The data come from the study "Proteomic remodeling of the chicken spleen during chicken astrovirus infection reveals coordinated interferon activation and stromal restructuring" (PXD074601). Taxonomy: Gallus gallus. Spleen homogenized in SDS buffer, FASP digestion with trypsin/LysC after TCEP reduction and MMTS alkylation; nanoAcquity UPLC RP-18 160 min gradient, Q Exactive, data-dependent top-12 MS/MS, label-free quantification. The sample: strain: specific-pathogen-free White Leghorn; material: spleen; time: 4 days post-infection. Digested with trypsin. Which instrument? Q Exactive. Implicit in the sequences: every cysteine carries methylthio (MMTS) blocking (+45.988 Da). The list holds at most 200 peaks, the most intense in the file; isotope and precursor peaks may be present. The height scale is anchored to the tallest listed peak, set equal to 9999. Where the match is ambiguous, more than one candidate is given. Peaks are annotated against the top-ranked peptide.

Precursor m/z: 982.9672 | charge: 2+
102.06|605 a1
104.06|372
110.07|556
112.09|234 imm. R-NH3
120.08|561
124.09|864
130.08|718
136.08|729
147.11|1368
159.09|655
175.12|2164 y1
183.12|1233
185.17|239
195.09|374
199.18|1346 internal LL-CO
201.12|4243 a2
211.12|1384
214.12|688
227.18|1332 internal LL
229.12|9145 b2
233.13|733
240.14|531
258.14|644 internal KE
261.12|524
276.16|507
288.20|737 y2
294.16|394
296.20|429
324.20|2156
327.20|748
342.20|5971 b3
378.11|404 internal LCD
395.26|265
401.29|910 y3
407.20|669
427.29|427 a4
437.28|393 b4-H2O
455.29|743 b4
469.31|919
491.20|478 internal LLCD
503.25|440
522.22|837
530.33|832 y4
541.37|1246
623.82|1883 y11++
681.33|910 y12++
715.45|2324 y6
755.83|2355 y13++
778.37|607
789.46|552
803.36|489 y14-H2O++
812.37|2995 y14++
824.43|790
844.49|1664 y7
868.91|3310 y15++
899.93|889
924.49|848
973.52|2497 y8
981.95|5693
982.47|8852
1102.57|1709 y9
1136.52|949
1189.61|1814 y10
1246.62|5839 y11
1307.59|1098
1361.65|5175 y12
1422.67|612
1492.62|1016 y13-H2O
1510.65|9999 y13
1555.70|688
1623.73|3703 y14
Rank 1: EVLLCDGSEEEGKELLR (confident)
Modified residues: only the fixed ones
Elemental formula: C81H137N21O31S2
Mass error: -1.6 ppm
Explained intensity: 65%
Cleavages seen: 14 of 16
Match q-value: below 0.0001
Protein: Phosphoenolpyruvate carboxykinase [GTP], mitochondrial (PCK2, P21642)
Protein positions: 60-76
Taxon: Gallus gallus
Order taken from the database: E1-V2, G12-K13